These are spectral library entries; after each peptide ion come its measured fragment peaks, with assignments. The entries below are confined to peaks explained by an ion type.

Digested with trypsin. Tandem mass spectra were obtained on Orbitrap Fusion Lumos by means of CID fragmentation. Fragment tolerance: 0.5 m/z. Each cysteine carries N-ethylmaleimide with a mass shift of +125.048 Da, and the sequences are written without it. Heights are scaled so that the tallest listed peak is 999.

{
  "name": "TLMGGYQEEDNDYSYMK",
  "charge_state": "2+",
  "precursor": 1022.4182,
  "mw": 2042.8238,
  "msms": {"460.12": [256, "b_5"],"528.15": [322, "y_4"],"605.13": [148, "b_6-H2O"],"623.20": [520, "b_6"],"806.32": [145, "y_6"],"880.23": [142, "b_8"],"906.21": [135, "y_15-H2O²⁺"],"915.23": [999, "y_15²⁺"],"920.17": [245, "y_7"],"1035.28": [247, "y_8"],"1164.21": [272, "y_9"],"1293.49": [541, "y_10"],"1404.44": [175, "y_11-NH3"],"1421.43": [233, "y_11"],"1698.49": [312, "y_14"]}
}
Assignment confidence: 99%

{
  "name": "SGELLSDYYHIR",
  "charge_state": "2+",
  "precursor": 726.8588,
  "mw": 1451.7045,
  "msms": {"387.07": [285, "b_4"],"425.17": [198, "y_3"],"500.19": [99, "b_5"],"587.09": [99, "b_6"],"588.26": [190, "y_4"],"717.71": [552, "parent-H2O²⁺"],"751.25": [250, "y_5"],"866.16": [207, "y_6"],"953.26": [999, "y_7"],"954.31": [100, "y_7 13C"],"1028.35": [101, "b_9"],"1066.30": [283, "y_8"],"1278.38": [98, "b_11"]}
}
Assignment confidence: 99%

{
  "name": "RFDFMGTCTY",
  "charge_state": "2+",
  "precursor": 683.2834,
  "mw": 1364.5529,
  "msms": {"283.09": [272, "y_2"],"419.07": [64, "b_3"],"510.92": [677, "y_3"],"566.13": [329, "b_4"],"592.54": [820, "b_9²⁺"],"612.02": [132, "y_4"],"651.05": [181, "y_5-H2O"],"669.02": [441, "y_5"],"674.02": [999, "parent-H2O²⁺"],"696.99": [786, "b_5"],"754.03": [199, "b_6"],"800.01": [262, "y_6"],"855.18": [825, "b_7"],"947.12": [101, "y_7"],"1083.33": [837, "b_8"],"1184.34": [930, "b_9"]}
}
Assignment confidence: 99%

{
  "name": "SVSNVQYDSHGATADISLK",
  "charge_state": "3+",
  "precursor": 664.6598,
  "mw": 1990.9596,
  "msms": {"486.99": [42, "b_5"],"487.97": [14, "b_5 13C"],"602.50": [156, "y_17³⁺"],"607.70": [28, "y_12²⁺"],"646.22": [55, "y_6"],"647.22": [30, "y_6 13C"],"689.26": [119, "y_13²⁺"],"747.23": [54, "y_7"],"753.11": [251, "y_14²⁺"],"802.82": [69, "y_15²⁺"],"859.95": [110, "y_16²⁺"],"903.27": [999, "y_17²⁺"]}
}
Assignment confidence: 99%